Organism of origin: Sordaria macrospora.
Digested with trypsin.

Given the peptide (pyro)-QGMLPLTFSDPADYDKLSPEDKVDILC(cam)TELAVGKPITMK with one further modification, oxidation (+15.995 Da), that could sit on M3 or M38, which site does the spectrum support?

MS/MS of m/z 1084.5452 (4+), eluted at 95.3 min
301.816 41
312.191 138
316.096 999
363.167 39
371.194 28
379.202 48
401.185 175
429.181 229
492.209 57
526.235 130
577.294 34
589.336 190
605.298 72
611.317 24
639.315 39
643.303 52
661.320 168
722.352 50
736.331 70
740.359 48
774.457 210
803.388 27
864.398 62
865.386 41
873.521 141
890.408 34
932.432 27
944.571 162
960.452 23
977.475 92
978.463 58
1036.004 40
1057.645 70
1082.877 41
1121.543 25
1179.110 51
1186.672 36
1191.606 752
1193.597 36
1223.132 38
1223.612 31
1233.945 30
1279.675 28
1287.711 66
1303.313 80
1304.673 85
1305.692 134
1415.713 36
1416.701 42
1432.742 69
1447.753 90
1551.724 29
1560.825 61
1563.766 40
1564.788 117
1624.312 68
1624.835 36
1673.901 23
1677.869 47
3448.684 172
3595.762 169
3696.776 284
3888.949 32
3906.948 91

The location is M3: (pyro)-QGM(ox)LPLTFSDPADYDKLSPEDKVDILC(cam)TELAVGKPITMK. The ions b3 at 316.096, b4 at 429.181 and y33 at 3696.776 fit M3 and not M38.

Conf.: 0.99
Matched peaks:
  379.202 y3
  589.336 y5
  774.457 y7
  873.521 y8
  944.571 y9
  1057.645 y10
  1186.672 y11
  1287.711 y12
  1447.753 y13
  1560.825 y14
  1673.901 y15
  1179.110 y21^2
  1082.877 y29^3
  3448.684 y31
  3595.762 y32
  3696.776 y33
  3906.948 y35
  316.096 b3
  429.181 b4
  526.235 b5
  639.315 b6
  740.359 b7
  3888.949 y35-H2O
  722.352 b7-H2O
  401.185 a4
  611.317 a6
  312.191 int PLT
Looks chimeric with: YAQELMQIPEMAEFGAVLK (2+), giving b3 363.167, b4 492.209, b6 736.331, b8 977.475, y11 1191.606, y13 1432.742